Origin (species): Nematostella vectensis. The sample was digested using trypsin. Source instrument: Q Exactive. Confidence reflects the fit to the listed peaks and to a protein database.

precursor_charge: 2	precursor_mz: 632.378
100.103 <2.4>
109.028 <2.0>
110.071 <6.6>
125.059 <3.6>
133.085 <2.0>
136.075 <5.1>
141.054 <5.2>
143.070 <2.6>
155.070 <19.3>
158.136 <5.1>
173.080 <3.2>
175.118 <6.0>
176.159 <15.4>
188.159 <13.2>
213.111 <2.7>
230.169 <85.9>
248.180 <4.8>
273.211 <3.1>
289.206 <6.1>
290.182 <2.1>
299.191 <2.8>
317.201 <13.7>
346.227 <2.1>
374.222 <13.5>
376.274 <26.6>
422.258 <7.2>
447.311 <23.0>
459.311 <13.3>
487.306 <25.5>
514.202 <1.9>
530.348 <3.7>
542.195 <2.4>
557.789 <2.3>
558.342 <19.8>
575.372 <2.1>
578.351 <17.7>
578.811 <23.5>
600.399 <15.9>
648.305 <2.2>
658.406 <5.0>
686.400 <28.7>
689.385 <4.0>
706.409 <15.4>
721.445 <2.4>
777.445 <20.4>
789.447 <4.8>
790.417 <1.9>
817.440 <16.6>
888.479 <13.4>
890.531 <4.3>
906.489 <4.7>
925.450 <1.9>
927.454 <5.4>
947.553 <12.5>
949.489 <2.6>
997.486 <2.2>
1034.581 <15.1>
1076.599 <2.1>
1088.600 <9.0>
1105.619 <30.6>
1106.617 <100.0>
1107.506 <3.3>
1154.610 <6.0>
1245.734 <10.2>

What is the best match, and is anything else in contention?
[+229.1629]-SGLAQMAK[+229.1629]
Certainty: high

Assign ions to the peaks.
230.169 → tag ion
289.206 → a1
317.201 → b1
346.227 → a2
374.222 → b2
376.274 → y1
447.311 → y2
459.311 → a3
487.306 → b3
530.348 → a4
558.342 → b4
578.351 → y3
658.406 → a5
686.400 → b5
689.385 → y4-NH3
706.409 → y4
777.445 → y5
789.447 → a6
817.440 → b6
888.479 → b7
890.531 → y6
947.553 → y7

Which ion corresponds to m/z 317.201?
The m/z 317.201 peak is b1, meaning the first residue (S), charge 1+.

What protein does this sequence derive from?
pyridoxal 5'-phosphate synthase (glutamine hydrolyzing) (NEMVEDRAFT_v1g194582, A7SXL5), residues 46 to 53.

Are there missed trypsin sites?
No, none.

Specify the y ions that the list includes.
y1, y2, y3, y4, y5, y6 and y7.